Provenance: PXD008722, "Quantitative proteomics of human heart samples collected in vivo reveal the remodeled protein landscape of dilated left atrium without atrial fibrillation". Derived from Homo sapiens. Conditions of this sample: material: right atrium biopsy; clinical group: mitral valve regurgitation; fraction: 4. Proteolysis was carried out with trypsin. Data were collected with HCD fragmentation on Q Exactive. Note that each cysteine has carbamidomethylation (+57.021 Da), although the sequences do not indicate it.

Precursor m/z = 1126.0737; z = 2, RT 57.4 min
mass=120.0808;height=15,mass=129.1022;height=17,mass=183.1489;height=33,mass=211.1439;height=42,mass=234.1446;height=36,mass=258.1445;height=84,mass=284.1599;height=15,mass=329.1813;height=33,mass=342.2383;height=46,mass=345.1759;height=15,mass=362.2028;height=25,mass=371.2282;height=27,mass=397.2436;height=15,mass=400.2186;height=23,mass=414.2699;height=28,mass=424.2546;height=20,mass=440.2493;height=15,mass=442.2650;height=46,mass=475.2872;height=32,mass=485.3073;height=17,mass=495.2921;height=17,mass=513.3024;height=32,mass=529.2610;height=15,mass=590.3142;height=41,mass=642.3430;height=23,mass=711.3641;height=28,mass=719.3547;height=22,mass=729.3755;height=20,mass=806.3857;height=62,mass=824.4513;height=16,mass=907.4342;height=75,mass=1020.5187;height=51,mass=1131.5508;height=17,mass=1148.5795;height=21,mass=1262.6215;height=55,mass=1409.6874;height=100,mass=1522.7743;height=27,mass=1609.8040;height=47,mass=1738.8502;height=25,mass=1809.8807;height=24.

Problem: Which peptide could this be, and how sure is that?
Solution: SGILAAESIFNQLTSEN[Deamidated]LQSK - 0.99

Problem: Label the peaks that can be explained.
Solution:
imm. F 120.0808
y1-H2O 129.1022
y2 234.1446
b3 258.1445
int. LQS 329.1813
y3-NH3 345.1759
y3 362.2028
b4 371.2282
a5 414.2699
b5-H2O 424.2546
b5 442.2650
y4 475.2872
a6 485.3073
b6-H2O 495.2921
b6 513.3024
y5 590.3142
b7 642.3430
b8-H2O 711.3641
y6 719.3547
b8 729.3755
y7 806.3857
b9-H2O 824.4513
y8 907.4342
y9 1020.5187
y10-NH3 1131.5508
y10 1148.5795
y11 1262.6215
y12 1409.6874
y13 1522.7743
y14 1609.8040
y15 1738.8502
y16 1809.8807

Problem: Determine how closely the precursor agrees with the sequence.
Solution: Calculation gives m/z 1126.0763, hence an error of -2.3 ppm.

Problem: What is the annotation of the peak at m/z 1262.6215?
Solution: Assignment for m/z 1262.6215: y11, i.e. the last 11 residues (NQLTSENLQSK), charge 1+.